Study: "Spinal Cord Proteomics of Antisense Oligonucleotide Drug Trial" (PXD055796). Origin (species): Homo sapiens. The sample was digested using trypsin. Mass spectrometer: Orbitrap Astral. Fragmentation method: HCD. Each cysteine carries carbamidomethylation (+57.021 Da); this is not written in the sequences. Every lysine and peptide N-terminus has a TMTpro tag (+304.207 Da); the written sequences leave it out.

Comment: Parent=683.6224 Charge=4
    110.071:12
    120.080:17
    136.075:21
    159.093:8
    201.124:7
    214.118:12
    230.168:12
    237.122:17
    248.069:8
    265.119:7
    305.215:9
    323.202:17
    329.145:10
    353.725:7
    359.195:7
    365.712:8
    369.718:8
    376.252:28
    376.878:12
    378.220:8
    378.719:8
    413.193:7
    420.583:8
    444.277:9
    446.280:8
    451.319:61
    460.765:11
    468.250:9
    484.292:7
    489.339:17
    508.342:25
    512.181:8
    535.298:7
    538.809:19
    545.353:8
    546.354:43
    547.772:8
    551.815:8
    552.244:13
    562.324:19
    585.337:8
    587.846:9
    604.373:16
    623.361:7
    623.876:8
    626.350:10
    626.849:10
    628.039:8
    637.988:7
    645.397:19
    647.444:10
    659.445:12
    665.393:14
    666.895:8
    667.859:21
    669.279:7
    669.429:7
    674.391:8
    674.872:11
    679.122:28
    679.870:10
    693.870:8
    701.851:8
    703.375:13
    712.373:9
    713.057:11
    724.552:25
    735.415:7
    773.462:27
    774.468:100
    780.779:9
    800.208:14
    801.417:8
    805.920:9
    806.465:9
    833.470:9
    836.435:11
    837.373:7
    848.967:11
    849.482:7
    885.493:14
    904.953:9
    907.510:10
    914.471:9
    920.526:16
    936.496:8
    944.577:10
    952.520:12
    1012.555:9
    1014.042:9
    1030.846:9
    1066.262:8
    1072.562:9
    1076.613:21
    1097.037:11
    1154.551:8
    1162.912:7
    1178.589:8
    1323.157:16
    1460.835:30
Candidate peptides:
1. AIGIDLGTTYSCVGVFQHGK [99%]
Mods: only the fixed ones
Chemical formula: C110[13C]14H197N27[15N]4O35S
Precursor mass error: -2.0 ppm
Explained intensity: 45%
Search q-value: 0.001
Cleavage: one end was not made by the enzyme
Interpreted peaks: 110.071 imm H, 120.080 imm F, 136.075 imm Y, 237.122 internal-TY-CO, 248.069 internal-SC, 265.119 internal-TY, 305.215 cleaved tag, 323.202 y3²⁺, 376.252 b1, 378.719 y4-NH3²⁺, 413.193 internal-FQH, 451.319 y1, 460.765 y5²⁺, 489.339 b2, 508.342 y2, 512.181 internal-TYSC, 538.809 y7²⁺, 546.354 b3, 645.397 y3, 659.445 b4, 679.122 p-H2O⁴⁺, 703.375 y10-NH3²⁺, 773.462 y4, 774.468 b5, 914.471 y14-NH3²⁺, 920.526 y5, 944.577 b7, 1076.613 y7